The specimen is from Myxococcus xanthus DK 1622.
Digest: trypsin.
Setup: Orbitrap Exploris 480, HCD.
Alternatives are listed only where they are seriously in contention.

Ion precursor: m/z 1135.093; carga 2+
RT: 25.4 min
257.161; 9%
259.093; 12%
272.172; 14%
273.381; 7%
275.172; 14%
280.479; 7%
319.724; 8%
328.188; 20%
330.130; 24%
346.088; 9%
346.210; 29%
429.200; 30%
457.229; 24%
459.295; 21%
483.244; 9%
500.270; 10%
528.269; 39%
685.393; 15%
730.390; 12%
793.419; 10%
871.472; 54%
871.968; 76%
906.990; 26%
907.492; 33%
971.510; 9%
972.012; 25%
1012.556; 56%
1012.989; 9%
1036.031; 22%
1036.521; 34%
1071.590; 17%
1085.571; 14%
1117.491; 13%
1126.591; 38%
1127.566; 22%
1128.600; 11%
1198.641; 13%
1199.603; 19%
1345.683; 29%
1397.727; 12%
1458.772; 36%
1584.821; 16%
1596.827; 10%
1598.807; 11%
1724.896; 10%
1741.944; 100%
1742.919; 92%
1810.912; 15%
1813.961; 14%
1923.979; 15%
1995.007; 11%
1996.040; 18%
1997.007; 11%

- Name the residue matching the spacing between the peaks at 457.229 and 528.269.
  gap=71.040; residue=alanine (A); residue mass=71.037

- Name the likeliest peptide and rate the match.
  VVEEAPSVLFADGRNPELAQK (secure, 99%)

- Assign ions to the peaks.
  1741.944 = y(16), 871.968 = y(16) 2+ isotope, 1012.556 = y(9), 871.472 = y(16) 2+, 528.269 = b(5), 1126.591 = prec-NH3 2+, 1458.772 = y(13), 907.492 = y(17) 2+ isotope, 429.200 = internal VEEA, 1345.683 = y(12), 346.210 = y(3), 906.990 = y(17) 2+, 457.229 = b(4), 330.130 = internal EEA, 1127.566 = y(10), 1036.031 = y(19) 2+, 459.295 = y(4), 328.188 = b(3), 1071.590 = b(10), 1584.821 = b(15), 685.393 = y(6), 1810.912 = b(17), 1923.979 = b(18), 275.172 = y(2), 1085.571 = y(20) 2+, 1198.641 = y(11), 259.093 = internal EE, 1995.007 = b(19), 793.419 = b(8)-H2O, 1724.896 = y(16)-NH3, 971.510 = y(18) 2+, 257.161 = y(2)-H2O

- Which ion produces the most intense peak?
  m/z 1741.944: y(16), the last 16 residues (PSVLFADGRNPELAQK), charge 1+.